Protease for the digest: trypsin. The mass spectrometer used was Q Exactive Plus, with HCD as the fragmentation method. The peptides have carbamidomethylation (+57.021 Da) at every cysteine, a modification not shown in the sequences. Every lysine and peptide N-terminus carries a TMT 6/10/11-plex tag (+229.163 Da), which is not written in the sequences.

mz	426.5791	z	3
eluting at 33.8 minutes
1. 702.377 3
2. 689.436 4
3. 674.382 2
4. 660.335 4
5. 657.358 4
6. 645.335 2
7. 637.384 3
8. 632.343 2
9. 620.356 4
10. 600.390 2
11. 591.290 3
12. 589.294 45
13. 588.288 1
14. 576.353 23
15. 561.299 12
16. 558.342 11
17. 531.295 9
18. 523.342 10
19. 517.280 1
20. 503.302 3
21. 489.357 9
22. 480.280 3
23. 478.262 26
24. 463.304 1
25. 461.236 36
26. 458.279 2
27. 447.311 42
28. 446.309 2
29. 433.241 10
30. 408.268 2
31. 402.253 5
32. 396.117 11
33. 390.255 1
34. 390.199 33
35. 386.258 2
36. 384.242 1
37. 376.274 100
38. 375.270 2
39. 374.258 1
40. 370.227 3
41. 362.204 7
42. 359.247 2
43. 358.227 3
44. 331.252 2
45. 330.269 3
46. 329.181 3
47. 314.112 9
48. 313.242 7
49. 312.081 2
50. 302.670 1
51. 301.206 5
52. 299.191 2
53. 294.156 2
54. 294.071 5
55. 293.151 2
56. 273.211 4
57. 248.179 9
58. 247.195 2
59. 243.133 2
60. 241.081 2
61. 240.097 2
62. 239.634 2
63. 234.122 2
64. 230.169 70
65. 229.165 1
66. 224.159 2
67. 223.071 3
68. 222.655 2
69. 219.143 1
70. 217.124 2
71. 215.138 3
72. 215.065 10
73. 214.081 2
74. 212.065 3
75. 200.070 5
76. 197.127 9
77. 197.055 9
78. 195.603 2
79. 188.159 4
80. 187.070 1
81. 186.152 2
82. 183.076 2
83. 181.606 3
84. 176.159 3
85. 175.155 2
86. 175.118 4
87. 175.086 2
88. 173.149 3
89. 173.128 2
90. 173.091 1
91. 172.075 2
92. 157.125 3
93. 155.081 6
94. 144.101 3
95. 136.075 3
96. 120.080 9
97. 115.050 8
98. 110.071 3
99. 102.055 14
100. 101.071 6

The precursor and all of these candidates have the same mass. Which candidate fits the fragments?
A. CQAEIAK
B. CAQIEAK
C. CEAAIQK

B

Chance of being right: 99%
Peak identities:
m/z 376.274: y1 +K
m/z 447.311: y2 +A
m/z 224.159: y2++
m/z 576.353: y3 +E
m/z 689.436: y4 +I
m/z 390.199: b1 +C
m/z 461.236: b2 +A
m/z 589.294: b3 +Q
m/z 702.377: b4 +I
m/z 359.247: y1-NH3
m/z 558.342: y3-H2O
m/z 362.204: a1
m/z 433.241: a2
m/z 561.299: a3
m/z 674.382: a4
m/z 215.138: int(IE-CO)
m/z 243.133: int(IE)
m/z 101.071: Imm-Q
m/z 102.055: Imm-E
m/z 230.169: whole tag